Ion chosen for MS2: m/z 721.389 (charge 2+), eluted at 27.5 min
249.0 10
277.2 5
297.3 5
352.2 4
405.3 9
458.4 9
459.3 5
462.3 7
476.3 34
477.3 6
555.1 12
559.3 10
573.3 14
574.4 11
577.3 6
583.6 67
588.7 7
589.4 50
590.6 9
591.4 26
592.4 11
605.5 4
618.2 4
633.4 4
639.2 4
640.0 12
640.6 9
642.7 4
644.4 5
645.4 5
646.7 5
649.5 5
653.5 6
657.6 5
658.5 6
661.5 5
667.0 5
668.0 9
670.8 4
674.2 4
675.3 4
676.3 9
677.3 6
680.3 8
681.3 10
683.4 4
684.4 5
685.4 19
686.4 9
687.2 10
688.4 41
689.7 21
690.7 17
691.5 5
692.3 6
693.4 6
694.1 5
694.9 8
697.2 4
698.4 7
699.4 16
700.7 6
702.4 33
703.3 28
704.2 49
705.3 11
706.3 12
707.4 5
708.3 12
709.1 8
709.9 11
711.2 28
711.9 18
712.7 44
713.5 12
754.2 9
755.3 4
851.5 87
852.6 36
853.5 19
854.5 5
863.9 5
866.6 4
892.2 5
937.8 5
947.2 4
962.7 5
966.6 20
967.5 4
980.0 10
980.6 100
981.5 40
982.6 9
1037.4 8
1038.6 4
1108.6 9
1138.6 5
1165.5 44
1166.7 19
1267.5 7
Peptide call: YLGKEYVIATER, 0.99
Chemical formula: C66H104N16O20; Calculated mass: 1440.7613 Da; Intensity explained: 52%; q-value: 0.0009; Protein's organism: Mus musculus; Precursor neutral mass: 1440.763 Da
Ion assignments:
- b2+, 277.2
- y3+, 405.3
- b4+, 462.3
- y4+, 476.3
- y4+ 13C, 477.3
- y9++, 555.1
- b5-H2O+, 573.3
- y10++, 583.6
- y5+, 589.4
- y5+ 13C, 590.6
- b5+, 591.4
- b5+ 13C, 592.4
- y11++, 640.0
- y6+, 688.4
- p-H2O++, 712.7
- y7+, 851.5
- y7+ 13C, 852.6
- b7+, 853.5
- b7+ 13C, 854.5
- b8+, 966.6
- b8+ 13C, 967.5
- y8+, 980.6
- y8+ 13C, 981.5
- y9+, 1108.6
- b10+, 1138.6
- y10+, 1165.5

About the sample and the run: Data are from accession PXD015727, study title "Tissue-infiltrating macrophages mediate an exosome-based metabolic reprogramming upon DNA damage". The sample derives from Mus musculus. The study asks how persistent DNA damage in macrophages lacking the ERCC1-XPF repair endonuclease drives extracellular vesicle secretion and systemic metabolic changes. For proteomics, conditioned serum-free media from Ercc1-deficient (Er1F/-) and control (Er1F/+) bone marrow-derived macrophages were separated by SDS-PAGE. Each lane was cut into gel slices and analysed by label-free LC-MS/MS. Conditions of this sample: run type: fraction series; material: bone marrow-derived macrophage conditioned medium; medium: serum-free medium; time: 24 hours culture; extract: SDS-PAGE gel slices, in-gel trypsin digest. The protein sample was treated with trypsin for digestion. Measured on LTQ Orbitrap. Fragment m/z values are accurate only to about 0.5.